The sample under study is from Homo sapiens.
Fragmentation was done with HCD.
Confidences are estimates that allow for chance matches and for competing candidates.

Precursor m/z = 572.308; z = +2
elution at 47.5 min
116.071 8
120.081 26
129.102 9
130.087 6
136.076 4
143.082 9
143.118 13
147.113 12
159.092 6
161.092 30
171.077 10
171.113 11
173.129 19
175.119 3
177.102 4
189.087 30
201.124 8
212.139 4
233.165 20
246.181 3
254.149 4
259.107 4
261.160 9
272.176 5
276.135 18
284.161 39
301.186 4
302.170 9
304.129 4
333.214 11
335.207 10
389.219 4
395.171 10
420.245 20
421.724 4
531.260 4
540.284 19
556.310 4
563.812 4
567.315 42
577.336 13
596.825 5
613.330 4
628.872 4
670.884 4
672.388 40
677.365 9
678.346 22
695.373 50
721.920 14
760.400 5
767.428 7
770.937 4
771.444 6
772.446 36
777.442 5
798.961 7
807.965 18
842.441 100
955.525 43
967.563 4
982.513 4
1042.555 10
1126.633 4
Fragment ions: 147.113 (y1 +K), 246.181 (y2 +V), 333.214 (y3 +S), 420.245 (y4 +S), 567.315 (y5 +F), 284.161 (y5²⁺), 695.373 (y6 +Q), 842.441 (y7 +F), 421.724 (y7²⁺), 955.525 (y8 +L), 1042.555 (y9 +S), 189.087 (b2 +TS), 302.170 (b3 +L), 129.102 (y1-H2O), 130.087 (y1-NH3), 677.365 (y6-H2O), 678.346 (y6-NH3), 171.077 (b2-H2O), 161.092 (a2), 173.129 (int SL-CO), 201.124 (int SL), 233.165 (int LF-CO), 261.160 (int LF), 276.135 (int FQ), 389.219 (int LFQ), 120.081 (F immonium)
Possible identities:
* TSLFQFSSVK (99%)
Molecular formula: C53H82N12O16
Bond coverage: 9 of 9
From protein: DNA excision repair protein ERCC-6-like (ERCC6L, Q2NKX8)
Position in protein: 1048-1057
Organism: Homo sapiens
Observed mass: 1142.601 Da
Order not shown by the fragments: none